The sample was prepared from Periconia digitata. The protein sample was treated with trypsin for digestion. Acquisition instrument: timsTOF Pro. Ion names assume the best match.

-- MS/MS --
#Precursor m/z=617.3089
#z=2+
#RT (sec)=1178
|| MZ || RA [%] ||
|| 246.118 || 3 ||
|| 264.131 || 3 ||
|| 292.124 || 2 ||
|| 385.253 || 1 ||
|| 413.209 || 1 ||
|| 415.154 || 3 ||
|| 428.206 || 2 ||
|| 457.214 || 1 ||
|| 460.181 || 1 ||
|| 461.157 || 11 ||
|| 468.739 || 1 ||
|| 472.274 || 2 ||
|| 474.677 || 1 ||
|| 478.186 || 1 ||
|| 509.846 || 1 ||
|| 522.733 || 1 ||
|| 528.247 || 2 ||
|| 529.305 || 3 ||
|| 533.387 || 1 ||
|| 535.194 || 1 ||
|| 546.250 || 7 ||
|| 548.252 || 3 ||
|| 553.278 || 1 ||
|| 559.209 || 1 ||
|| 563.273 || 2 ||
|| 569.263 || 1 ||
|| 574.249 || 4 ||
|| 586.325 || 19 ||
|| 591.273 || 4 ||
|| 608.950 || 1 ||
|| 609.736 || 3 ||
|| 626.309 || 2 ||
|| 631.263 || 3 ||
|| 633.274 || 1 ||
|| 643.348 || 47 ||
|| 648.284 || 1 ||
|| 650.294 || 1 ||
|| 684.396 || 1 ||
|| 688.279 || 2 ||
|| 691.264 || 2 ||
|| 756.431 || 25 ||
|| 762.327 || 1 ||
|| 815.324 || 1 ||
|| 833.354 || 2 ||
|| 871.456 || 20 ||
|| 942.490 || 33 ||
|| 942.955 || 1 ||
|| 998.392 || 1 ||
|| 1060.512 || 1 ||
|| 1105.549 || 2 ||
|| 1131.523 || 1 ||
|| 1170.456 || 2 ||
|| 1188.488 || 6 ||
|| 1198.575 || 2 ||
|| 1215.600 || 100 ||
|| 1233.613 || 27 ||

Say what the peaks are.
y3 385.253; y4 472.274; y5 529.305; y6 586.325; y7 643.348; y8 756.431; y9 871.456; y10 942.490; y11 1105.549; y11²⁺ 553.278; b2 292.124; b4 478.186; b5 591.273; b6 648.284; b8 762.327; y7-NH3 626.309; b4-H2O 460.181; b4-NH3 461.157; b5-NH3 574.249; b6-NH3 631.263; b7-NH3 688.279; a2 264.131; a5 563.273; p 1233.613

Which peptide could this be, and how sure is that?
QYADIGGGSPIR
Confidence: almost certain

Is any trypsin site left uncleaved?
No site was missed.